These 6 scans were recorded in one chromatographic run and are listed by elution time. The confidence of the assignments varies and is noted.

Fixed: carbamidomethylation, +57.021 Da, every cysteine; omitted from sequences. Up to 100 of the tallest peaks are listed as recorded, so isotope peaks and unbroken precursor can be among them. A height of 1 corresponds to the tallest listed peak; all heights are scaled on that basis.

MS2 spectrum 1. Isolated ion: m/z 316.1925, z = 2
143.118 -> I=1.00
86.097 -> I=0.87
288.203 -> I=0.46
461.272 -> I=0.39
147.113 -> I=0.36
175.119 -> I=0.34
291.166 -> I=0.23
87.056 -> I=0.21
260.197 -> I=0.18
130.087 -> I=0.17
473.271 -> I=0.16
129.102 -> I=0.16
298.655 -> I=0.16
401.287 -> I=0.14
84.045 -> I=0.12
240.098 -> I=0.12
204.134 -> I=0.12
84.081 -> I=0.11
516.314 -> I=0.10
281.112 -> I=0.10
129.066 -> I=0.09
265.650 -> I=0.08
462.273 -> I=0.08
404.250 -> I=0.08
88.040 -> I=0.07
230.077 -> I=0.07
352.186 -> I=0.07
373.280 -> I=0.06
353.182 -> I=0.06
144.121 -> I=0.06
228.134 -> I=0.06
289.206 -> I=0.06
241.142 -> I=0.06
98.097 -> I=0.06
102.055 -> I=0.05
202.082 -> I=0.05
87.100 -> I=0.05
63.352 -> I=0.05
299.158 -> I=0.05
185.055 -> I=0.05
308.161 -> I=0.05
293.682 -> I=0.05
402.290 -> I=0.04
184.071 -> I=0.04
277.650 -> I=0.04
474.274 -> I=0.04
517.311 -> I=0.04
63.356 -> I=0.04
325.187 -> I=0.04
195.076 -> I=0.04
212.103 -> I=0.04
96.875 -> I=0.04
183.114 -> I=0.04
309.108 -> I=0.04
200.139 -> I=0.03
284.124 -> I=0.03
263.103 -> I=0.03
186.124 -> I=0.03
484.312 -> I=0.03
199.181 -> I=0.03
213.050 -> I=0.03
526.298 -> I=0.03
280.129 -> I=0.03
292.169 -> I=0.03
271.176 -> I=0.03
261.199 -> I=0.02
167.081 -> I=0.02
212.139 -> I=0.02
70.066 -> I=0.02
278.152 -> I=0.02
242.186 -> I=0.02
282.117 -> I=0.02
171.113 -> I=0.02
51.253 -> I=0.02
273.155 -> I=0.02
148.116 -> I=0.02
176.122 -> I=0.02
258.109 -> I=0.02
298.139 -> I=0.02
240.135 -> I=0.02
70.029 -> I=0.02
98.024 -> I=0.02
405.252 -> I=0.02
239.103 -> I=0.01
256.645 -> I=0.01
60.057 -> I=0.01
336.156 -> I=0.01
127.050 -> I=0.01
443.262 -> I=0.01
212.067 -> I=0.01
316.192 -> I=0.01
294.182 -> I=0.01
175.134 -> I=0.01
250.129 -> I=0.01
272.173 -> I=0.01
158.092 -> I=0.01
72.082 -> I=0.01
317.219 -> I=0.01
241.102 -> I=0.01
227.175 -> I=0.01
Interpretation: GAVLSGK (likely, 65%)
Marked peaks: 147.113 -> y_1 +K; 204.134 -> y_2 +G; 291.166 -> y_3 +S; 404.250 -> y_4 +L; 129.066 -> b_2 +GA; 228.134 -> b_3 +V; 129.102 -> y_1-H2O; 130.087 -> y_1-NH3; 186.124 -> y_2-H2O; 273.155 -> y_3-H2O; 200.139 -> a_3; 316.192 -> prec²⁺; 72.082 -> immonium V; 84.081 -> immonium K-NH3; 86.097 -> immonium L/I; 87.100 -> immonium L/I 13C; 148.116 -> y_1 13C; 292.169 -> y_3 13C; 405.252 -> y_4 13C

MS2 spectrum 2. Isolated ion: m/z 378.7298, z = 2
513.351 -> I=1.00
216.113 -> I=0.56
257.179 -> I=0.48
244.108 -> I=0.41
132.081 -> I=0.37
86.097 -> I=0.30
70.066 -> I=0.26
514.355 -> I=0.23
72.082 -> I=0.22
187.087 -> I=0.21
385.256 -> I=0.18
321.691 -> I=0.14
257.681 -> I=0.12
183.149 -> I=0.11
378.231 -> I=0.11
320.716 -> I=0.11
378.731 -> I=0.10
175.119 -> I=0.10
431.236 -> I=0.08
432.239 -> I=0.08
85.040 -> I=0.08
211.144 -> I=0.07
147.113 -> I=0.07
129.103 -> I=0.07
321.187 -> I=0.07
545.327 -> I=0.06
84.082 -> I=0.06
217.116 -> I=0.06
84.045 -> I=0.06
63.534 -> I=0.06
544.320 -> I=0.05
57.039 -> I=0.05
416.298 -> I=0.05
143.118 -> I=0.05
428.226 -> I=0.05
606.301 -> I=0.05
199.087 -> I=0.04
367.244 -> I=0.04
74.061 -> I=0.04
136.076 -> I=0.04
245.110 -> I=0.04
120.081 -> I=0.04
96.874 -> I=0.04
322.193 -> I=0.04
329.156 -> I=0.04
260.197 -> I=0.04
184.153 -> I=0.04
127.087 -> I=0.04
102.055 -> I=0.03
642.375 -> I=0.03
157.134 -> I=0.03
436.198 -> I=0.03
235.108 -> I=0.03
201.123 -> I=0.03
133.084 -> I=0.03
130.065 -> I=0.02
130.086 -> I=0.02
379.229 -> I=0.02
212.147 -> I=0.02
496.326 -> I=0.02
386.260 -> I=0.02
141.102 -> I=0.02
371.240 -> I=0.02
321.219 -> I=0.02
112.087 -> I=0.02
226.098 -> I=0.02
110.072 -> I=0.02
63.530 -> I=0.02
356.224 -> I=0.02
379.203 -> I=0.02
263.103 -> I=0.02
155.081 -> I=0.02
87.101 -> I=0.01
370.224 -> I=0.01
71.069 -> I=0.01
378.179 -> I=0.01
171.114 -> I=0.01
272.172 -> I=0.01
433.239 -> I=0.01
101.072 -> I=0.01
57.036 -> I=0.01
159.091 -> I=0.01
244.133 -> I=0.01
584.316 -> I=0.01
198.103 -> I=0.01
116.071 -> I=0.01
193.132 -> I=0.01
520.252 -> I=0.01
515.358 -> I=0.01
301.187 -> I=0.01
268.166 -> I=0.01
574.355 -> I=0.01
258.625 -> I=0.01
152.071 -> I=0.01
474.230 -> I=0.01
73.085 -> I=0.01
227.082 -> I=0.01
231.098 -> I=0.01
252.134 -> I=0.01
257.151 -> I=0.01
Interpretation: no peptide assigned

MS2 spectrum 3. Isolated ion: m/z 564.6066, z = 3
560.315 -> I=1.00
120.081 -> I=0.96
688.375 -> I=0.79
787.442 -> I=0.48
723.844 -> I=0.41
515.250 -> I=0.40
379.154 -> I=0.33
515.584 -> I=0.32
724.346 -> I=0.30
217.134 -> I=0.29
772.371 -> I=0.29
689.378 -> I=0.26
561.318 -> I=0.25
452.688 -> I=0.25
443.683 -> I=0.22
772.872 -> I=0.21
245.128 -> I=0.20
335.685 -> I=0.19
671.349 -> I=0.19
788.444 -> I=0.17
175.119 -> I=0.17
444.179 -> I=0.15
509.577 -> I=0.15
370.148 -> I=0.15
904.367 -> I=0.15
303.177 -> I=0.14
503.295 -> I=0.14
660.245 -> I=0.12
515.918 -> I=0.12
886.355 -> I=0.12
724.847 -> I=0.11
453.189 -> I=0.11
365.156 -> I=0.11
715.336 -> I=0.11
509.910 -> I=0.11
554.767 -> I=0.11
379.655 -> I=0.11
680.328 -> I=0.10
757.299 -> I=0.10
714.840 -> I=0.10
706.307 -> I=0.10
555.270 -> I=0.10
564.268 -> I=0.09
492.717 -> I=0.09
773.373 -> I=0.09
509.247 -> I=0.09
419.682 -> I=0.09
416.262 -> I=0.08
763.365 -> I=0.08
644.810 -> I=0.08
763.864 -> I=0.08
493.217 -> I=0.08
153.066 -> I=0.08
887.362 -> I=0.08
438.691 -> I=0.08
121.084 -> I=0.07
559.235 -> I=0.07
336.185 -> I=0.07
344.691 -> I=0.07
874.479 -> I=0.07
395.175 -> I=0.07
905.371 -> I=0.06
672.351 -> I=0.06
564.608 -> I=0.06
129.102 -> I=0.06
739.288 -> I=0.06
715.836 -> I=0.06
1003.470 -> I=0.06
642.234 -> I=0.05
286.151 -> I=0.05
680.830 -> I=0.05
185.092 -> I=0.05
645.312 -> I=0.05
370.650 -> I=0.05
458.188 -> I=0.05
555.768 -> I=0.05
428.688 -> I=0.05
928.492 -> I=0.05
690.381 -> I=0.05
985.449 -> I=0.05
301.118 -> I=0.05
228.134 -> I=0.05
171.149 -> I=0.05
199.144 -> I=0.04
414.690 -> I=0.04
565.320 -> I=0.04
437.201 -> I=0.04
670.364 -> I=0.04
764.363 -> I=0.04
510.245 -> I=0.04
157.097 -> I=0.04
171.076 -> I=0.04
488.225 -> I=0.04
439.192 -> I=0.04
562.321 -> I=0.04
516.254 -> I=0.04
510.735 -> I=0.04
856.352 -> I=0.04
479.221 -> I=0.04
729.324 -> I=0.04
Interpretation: unknown

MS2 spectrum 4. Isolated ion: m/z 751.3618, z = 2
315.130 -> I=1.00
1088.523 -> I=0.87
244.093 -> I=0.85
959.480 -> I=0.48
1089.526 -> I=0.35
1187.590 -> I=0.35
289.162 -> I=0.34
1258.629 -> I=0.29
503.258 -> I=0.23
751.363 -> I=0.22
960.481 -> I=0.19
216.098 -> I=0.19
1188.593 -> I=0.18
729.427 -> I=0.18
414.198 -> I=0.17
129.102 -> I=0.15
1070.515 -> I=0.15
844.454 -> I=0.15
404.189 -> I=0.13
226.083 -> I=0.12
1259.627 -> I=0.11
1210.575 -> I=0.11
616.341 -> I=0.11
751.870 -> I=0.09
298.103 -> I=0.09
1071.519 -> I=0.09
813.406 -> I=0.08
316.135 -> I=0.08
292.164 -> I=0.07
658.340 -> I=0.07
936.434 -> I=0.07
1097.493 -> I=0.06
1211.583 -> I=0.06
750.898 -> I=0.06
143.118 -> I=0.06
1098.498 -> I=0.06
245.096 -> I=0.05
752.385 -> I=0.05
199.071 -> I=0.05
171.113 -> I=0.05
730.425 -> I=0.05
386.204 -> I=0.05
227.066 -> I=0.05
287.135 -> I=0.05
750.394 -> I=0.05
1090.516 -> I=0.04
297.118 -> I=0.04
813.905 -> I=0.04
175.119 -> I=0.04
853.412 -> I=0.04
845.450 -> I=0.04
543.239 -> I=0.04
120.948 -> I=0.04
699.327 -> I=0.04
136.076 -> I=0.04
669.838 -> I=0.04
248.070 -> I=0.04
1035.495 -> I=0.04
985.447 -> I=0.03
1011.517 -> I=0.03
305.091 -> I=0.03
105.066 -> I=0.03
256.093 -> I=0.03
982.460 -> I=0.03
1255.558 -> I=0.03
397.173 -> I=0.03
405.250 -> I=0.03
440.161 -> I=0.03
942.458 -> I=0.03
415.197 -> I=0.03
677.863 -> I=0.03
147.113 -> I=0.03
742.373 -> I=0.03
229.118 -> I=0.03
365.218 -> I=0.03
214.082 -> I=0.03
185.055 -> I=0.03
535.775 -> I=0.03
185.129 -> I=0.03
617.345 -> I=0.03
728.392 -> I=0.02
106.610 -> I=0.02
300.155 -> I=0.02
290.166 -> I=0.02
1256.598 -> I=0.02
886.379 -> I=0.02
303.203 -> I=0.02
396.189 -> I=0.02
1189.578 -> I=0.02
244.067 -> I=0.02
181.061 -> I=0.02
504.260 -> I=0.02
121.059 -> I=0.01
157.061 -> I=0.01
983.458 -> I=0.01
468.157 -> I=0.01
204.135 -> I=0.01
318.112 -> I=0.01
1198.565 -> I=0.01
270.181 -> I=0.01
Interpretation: unidentified
Seems to contain ions of: SCGYVYDPEEGVK/2 at m/z 751.83, with 147.113 -> y_1; 248.070 -> b_2; 303.203 -> y_3; 305.091 -> b_3; 468.157 -> b_4; 658.340 -> y_6; 936.434 -> y_8; 1035.495 -> y_9; 1198.565 -> y_10

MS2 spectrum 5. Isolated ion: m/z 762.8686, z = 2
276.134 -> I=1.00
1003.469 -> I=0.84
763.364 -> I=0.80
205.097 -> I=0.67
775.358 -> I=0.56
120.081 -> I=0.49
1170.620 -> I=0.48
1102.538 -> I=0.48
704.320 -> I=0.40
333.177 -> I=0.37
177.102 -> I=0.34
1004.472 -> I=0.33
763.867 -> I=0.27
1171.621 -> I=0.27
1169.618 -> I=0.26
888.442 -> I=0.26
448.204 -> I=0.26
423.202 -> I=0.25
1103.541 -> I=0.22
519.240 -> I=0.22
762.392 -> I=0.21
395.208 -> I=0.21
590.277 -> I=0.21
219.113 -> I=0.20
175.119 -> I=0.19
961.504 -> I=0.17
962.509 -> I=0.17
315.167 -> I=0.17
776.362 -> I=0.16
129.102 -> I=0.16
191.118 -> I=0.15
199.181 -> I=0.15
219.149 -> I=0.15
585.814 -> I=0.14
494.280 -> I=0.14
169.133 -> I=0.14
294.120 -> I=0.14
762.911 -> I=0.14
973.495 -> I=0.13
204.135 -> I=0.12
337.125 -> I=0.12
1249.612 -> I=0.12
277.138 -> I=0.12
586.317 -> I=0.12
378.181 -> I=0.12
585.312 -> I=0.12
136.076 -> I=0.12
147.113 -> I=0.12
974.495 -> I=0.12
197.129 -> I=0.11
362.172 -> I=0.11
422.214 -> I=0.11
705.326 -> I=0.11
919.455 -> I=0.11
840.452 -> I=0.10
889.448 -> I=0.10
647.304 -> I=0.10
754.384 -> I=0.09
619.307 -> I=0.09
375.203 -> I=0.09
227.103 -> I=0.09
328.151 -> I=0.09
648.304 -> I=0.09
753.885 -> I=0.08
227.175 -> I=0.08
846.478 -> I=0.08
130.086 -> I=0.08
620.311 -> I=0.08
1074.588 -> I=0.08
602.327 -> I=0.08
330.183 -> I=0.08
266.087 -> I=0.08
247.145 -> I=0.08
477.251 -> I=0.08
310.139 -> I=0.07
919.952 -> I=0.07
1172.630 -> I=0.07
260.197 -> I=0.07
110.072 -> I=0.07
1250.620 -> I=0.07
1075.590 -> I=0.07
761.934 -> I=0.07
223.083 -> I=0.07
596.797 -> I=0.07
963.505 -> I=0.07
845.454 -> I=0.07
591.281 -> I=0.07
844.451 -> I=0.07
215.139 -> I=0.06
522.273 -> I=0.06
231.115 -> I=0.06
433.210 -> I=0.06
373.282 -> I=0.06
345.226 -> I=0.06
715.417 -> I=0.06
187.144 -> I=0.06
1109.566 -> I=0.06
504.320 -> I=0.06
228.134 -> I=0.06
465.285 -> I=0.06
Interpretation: no peptide assigned

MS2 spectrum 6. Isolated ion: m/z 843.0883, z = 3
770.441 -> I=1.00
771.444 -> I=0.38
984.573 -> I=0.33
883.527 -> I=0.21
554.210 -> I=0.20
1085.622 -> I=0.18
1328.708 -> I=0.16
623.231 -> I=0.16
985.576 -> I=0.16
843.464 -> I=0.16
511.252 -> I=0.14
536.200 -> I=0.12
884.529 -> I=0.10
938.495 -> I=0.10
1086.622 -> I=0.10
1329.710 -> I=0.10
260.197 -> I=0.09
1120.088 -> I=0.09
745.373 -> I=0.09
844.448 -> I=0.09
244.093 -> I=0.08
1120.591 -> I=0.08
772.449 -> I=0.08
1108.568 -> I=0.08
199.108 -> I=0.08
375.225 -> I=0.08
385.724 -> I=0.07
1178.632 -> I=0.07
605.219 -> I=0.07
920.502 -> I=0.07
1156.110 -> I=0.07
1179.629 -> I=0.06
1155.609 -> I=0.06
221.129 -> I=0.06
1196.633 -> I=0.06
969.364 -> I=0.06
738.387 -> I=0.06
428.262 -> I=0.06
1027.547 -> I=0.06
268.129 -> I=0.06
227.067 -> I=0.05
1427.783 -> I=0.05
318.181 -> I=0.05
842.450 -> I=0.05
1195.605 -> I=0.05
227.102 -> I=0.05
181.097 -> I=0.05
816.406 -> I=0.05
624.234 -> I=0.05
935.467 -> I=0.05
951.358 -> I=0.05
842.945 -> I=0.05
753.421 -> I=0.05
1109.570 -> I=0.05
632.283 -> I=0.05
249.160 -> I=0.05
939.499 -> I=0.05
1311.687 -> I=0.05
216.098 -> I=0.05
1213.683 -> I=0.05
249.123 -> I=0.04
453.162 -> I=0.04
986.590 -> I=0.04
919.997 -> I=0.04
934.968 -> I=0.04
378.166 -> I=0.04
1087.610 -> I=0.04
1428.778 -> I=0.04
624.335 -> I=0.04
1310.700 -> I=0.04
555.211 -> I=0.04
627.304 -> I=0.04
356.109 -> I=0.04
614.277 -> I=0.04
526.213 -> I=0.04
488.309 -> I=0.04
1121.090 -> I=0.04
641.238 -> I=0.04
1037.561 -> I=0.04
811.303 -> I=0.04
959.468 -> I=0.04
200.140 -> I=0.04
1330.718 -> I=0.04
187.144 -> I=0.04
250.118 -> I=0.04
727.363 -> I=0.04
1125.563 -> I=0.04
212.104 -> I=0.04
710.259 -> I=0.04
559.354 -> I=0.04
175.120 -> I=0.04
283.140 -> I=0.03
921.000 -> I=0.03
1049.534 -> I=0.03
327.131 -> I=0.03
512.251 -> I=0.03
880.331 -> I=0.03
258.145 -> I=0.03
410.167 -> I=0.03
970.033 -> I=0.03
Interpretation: not identified

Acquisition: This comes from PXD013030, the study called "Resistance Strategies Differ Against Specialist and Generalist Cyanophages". Sample details: organism: Synechococcus; treatment: cyanophage infection. The sample was digested using trypsin. Instrument: Q Exactive; fragmentation: HCD.